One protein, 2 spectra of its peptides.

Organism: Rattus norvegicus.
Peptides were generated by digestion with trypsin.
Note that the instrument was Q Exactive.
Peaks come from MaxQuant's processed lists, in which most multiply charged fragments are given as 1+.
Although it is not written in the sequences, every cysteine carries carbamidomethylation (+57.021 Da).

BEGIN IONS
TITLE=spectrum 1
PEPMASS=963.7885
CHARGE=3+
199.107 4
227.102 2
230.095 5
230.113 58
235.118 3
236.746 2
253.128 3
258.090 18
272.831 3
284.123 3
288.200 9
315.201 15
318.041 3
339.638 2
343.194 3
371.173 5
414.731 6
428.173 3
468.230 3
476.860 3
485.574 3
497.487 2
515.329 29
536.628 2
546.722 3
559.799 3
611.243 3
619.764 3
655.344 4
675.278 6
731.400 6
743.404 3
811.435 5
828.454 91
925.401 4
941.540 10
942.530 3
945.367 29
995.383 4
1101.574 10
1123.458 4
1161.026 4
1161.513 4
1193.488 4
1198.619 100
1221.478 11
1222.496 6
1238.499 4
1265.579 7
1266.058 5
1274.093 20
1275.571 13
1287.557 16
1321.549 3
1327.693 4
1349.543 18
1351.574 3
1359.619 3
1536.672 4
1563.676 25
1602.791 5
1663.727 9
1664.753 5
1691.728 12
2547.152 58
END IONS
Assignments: 288.200 y2; 515.329 y4; 731.400 y6; 828.454 y7; 414.731 y7++; 941.540 y8; 1101.574 y9; 1198.619 y10; 1602.791 y13; 1161.026 y19++; 2547.152 y21; 1274.093 y21++; 230.113 b3; 343.194 b4; 1287.557 b12; 1563.676 b14; 1691.728 b15; 811.435 y7-NH3; 1265.579 y21-NH3++; 315.201 a4; 1663.727 a15; 199.107 int. PT; 227.102 int. PE; 230.095 int. PC-CO; 258.090 int. PC; 284.123 int. PEG; 371.173 int. PCL; 428.173 int. PTDN
Peptide: TAGLPEGCRETDFEQPCLPTDNLLR, probability 0.99

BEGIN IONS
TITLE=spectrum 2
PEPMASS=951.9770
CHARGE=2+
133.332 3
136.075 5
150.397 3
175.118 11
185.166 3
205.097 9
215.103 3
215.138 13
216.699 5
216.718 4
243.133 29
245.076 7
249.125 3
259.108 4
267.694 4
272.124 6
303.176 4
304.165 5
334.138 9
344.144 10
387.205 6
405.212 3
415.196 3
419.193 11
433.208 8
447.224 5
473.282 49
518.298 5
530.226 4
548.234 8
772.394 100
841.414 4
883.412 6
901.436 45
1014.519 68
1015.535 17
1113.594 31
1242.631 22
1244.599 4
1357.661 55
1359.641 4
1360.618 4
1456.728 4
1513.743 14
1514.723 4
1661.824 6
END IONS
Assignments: 175.118 y1; 303.176 y2; 473.282 y4; 772.394 y7; 901.436 y8; 1014.519 y9; 1113.594 y10; 1242.631 y11; 1357.661 y12; 1456.728 y13; 1513.743 y14; 243.133 b2; 447.224 b4; 215.138 a2; 205.097 int. FG; 215.103 int. VD; 245.076 int. DE; 272.124 int. GVD; 304.165 int. FGV; 334.138 int. EFG; 344.144 int. VDE; 419.193 int. FGVD; 433.208 int. EFGV
Peptide: IEFGVDEVIEPSDGLQR, probability 0.99

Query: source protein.
Ubiquitin carboxyl-terminal hydrolase 10 (Usp10, Q3KR59).

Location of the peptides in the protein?
IEFGVDEVIEPSDGLQR (56-72), TAGLPEGCRETDFEQPCLPTDNLLR (236-260).

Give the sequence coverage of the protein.
Coverage 5% (42/794 residues).